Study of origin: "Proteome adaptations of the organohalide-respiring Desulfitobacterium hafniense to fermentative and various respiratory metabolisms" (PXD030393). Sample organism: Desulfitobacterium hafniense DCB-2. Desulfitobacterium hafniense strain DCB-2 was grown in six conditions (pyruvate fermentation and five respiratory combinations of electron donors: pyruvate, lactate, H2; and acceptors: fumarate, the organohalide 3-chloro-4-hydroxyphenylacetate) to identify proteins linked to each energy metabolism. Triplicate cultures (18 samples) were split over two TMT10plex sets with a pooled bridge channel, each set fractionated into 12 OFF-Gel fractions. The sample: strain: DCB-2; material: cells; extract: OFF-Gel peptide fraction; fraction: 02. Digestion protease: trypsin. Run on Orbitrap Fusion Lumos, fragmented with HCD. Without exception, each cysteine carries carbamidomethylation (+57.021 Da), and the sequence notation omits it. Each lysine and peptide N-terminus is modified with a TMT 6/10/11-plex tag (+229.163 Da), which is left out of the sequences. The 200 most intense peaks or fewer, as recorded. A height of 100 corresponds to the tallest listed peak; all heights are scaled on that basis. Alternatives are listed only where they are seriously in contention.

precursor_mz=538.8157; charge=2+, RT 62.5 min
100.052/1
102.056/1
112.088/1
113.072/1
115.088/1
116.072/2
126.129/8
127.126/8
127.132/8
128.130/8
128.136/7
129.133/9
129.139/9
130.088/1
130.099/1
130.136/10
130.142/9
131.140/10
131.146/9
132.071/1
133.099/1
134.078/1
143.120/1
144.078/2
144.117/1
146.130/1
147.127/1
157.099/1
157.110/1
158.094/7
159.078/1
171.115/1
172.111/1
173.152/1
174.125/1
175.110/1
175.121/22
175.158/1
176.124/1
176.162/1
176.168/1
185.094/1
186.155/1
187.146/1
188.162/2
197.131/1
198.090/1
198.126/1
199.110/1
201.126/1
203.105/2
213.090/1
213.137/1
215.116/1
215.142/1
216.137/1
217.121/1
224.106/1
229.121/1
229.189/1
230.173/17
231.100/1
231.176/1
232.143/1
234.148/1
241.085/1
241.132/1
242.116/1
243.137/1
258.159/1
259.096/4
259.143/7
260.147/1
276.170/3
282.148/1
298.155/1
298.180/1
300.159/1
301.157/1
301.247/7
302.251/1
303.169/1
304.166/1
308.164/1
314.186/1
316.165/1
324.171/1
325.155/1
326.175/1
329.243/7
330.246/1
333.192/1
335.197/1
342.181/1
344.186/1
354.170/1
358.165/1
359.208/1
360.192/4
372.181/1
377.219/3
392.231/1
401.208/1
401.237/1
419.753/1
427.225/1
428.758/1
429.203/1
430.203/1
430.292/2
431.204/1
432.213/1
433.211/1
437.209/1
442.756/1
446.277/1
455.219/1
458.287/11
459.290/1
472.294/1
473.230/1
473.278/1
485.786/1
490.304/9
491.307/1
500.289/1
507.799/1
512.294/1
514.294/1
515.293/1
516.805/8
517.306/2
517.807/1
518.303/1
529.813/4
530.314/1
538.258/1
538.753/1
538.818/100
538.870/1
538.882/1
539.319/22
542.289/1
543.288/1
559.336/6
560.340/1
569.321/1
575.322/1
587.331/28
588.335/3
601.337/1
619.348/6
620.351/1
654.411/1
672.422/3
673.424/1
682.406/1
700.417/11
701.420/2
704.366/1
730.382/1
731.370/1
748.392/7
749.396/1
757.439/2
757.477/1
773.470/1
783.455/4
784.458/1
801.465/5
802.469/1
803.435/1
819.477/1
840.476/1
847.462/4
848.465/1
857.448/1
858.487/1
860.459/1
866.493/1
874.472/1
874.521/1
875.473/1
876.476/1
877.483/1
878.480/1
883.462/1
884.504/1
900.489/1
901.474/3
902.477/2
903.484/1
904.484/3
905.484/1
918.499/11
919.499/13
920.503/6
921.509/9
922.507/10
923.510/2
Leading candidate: VEEITTR 99%
Modified residues: only the fixed ones
Molecular formula: C43[13C]4H82N11[15N]O16
Calculated mass: 1075.6076 Da
Share of listed intensity explained: 76%
Bond coverage: 6 of 6
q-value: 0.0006
Protein match: Glutamine--tRNA ligase (glnS, B8G0E0)
Species: Desulfitobacterium hafniense
Ions assigned: 538.818 -> precursor++; 587.331 -> b3; 175.121 -> y1; 539.319 -> precursor++ M+1; 230.173 -> tag ion; 700.417 -> b4; 458.287 -> b2; 131.140 -> reporter; 130.136 -> reporter; 131.146 -> reporter; 130.142 -> reporter; 129.139 -> reporter; 129.133 -> reporter; 490.304 -> y4; 128.130 -> reporter; 127.132 -> reporter; 126.129 -> reporter; 127.126 -> reporter; 259.143 -> y2-NH3; 128.136 -> reporter; 329.243 -> b1; 748.392 -> y6; 301.247 -> a1; 158.094 -> y1-NH3; 559.336 -> a3; 619.348 -> y5; 801.465 -> b5; 360.192 -> y3-NH3; 529.813 -> precursor-H2O++; 259.096 -> internal EE; 783.455 -> b5-H2O; 276.170 -> y2; 672.422 -> a4; 588.335 -> b3 M+1; 377.219 -> y3; 203.105 -> internal TT; 430.292 -> a2; 701.420 -> b4 M+1; 175.110 -> internal TT-CO; 185.094 -> internal TT-H2O; 241.085 -> internal EE-H2O; 215.142 -> internal IT; 372.181 -> internal EEI; 749.396 -> y6 M+1; 326.175 -> internal EIT-H2O; 773.470 -> a5; 112.088 -> immonium R-NH3; 730.382 -> y6-H2O; 884.504 -> b6-H2O; 530.314 -> precursor-H2O++ M+1; 473.278 -> y4-NH3; 197.131 -> internal IT-H2O; 802.469 -> b5 M+1; 620.351 -> y5 M+1; 491.307 -> y4 M+1; 354.170 -> internal EEI-H2O; 231.100 -> internal EE-CO; 157.110 -> y1-H2O; 459.290 -> b2 M+1; 601.337 -> y5-H2O; 176.124 -> y1 M+1; 472.294 -> y4-H2O; 784.458 -> b5-H2O M+1; 560.340 -> a3 M+1; 231.176 -> tag ion M+1; 102.056 -> immonium E; 473.230 -> internal EEIT; 359.208 -> y3-H2O; 673.424 -> a4 M+1; 243.137 -> internal EI; 258.159 -> y2-H2O; 569.321 -> b3-H2O; 330.246 -> b1 M+1; 344.186 -> internal EIT; 682.406 -> b4-H2O; 260.147 -> y2-NH3 M+1; 302.251 -> a1 M+1; 731.370 -> y6-NH3; 187.146 -> internal IT-CO